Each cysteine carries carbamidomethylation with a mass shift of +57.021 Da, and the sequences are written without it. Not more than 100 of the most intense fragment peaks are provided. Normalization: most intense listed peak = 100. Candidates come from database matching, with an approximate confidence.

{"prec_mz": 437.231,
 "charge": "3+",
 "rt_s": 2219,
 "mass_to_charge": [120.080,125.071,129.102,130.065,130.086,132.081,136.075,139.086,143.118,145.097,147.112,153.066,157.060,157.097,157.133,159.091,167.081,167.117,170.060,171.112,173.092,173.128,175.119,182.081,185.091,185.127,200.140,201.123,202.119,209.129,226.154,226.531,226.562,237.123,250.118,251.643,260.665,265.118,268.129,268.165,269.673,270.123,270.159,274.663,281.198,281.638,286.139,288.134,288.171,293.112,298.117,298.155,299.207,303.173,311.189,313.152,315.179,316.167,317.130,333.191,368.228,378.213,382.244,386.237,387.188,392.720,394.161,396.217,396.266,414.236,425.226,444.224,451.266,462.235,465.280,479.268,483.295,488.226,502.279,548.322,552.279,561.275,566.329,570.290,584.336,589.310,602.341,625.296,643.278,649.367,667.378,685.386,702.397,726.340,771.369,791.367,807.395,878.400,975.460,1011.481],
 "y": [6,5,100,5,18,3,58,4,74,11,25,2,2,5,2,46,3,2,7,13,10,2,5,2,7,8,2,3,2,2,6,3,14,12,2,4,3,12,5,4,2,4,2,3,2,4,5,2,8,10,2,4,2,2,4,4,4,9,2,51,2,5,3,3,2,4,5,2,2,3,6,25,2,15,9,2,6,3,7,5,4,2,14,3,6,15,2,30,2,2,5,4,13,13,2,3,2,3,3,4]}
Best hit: GLKPSTTYEWK
Confidence in the match: 99%
Could also be: none
PTMs: none
Theoretical neutral mass: 1308.6714 Da
Cleavages seen: 8 of 10
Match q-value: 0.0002
Protein's organism: Fervidobacterium changbaicum
Order not fixed by the main ion series: G1-L2, P4-S5
Fragment matches: y1-H2O = 129.102, y1-NH3 = 130.086, imm(Y) = 136.075, a2 = 143.118, y1 = 147.112, internal PS-CO = 157.097, imm(W) = 159.091, internal PS-H2O = 167.081, b2 = 171.112, internal PS = 185.091, internal KP = 226.154, internal TY-CO = 237.123, internal TY = 265.118, internal PST-H2O = 268.129, b3-H2O = 281.198, internal PST = 286.139, internal YE = 293.112, b3 = 299.207, y4²⁺ = 313.152, y2-H2O = 315.179, y2-NH3 = 316.167, y2 = 333.191, internal PSTT = 387.188, internal TYE = 394.161, internal KPST = 414.236, y3-H2O = 444.224, y3 = 462.235, b5-H2O = 465.280, b5 = 483.295, b6-H2O = 566.329, y9²⁺ = 570.290, b6 = 584.336, y4 = 625.296, b7-H2O = 667.378, b7 = 685.386, y5 = 726.340, y8 = 1011.481

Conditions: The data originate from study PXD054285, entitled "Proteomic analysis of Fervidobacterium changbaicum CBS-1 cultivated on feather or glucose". Taxonomy: Fervidobacterium changbaicum. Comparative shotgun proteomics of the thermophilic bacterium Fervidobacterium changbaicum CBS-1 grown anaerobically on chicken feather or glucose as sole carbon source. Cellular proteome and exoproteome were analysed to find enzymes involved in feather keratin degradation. Bead-beating protein extraction, short SDS-PAGE migration, single band excision, cysteine alkylation, trypsin digestion; Exploris 480 data-dependent acquisition, label-free spectral counting. Sample details: strain: CBS-1; genome: CP026721. Proteins were cut into peptides with trypsin. The data come from Orbitrap Exploris 480.